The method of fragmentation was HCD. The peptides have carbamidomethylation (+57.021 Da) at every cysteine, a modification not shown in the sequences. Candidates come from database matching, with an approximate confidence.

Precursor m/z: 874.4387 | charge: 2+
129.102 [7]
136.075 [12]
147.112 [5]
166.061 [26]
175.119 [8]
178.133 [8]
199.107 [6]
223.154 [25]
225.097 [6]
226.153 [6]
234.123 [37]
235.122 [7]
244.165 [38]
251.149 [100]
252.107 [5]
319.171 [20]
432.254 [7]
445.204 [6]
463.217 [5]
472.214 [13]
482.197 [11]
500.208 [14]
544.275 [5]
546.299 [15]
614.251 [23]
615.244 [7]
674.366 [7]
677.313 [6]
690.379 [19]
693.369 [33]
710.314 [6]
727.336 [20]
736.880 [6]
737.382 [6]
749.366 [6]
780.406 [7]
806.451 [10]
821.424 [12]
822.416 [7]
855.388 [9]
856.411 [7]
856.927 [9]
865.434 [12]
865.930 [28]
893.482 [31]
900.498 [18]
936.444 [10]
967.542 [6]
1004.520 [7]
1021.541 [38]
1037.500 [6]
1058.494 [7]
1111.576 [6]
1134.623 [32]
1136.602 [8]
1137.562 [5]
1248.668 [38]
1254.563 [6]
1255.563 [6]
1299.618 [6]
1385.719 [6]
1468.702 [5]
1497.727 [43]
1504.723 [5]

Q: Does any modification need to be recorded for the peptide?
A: None.

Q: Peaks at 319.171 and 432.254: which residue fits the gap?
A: The distance between the peaks is 113.083, which fits the residue mass of leucine or isoleucine (L/I), 113.084.

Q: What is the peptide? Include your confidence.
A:
* STSSHNLQSIFNIGSR	99%

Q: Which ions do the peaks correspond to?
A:
y_1	175.119
y_3	319.171
y_4	432.254
y_5	546.299
y_6	693.369
y_7	806.451
y_8	893.482
y_9	1021.541
y_10	1134.623
y_11	1248.668
y_12	1385.719
y_13++	736.880
b_5	500.208
b_6	614.251
b_7	727.336
b_8	855.388
y_9-NH3	1004.520
y_15-NH3++	822.416
b_5-H2O	482.197
b_7-NH3	710.314
b_10-H2O	1037.500
b_14-H2O	1468.702
a_5	472.214
prec-H2O++	865.434
prec-NH3++	865.930
internal-SH	225.097
internal-HN	252.107
y_13++ 13C	737.382

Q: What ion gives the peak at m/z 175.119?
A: m/z: 175.119 | Ion: y_1 | Description: the last residue (R), charge 1+

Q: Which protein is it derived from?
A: Matrin-3 (MATR3, P43243), residues 77 to 92.